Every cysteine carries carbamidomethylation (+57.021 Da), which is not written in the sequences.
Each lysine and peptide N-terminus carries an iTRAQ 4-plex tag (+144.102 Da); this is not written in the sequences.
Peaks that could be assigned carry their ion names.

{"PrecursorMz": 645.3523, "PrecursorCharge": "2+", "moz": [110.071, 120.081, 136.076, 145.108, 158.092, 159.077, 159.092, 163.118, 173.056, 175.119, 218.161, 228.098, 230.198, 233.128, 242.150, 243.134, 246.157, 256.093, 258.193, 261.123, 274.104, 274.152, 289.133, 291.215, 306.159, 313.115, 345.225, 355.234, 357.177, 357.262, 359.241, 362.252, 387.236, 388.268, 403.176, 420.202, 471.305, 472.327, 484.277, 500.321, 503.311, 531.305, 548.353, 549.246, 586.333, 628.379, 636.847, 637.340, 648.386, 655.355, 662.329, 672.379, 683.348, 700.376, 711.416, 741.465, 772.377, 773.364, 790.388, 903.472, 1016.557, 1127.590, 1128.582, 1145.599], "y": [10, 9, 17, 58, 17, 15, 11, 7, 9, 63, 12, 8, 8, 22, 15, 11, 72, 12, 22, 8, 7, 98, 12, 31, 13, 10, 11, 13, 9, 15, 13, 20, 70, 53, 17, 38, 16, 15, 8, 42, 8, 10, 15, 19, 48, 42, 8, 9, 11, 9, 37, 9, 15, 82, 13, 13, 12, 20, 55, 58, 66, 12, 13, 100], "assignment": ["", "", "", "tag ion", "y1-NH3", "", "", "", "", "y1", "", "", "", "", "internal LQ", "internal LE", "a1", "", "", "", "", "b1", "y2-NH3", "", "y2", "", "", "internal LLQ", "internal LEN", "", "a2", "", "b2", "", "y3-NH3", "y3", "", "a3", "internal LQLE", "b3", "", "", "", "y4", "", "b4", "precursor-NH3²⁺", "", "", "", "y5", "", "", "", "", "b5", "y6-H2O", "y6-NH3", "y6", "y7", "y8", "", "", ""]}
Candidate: ELLQLENMR [0.99]
Mods: only the fixed ones; Error: -2.4 ppm; Explained intensity: 57%; Cleavages seen: 8 of 8; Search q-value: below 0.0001; Source protein: Leucine-rich repeat and death domain-containing protein 1 (Lrrd1, Q8C0R9); Residues: 223-231; Species: Mus musculus; Neutral mass: 1288.690 Da; Residues whose order the peaks leave open: none

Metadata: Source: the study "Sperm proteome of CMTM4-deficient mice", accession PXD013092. The sample comes from Mus musculus. Experimental condition: material: sperm; itraq mix: Cmtm4 knockout and wild type. The protease here was trypsin. Tandem mass spectra were obtained on Q Exactive.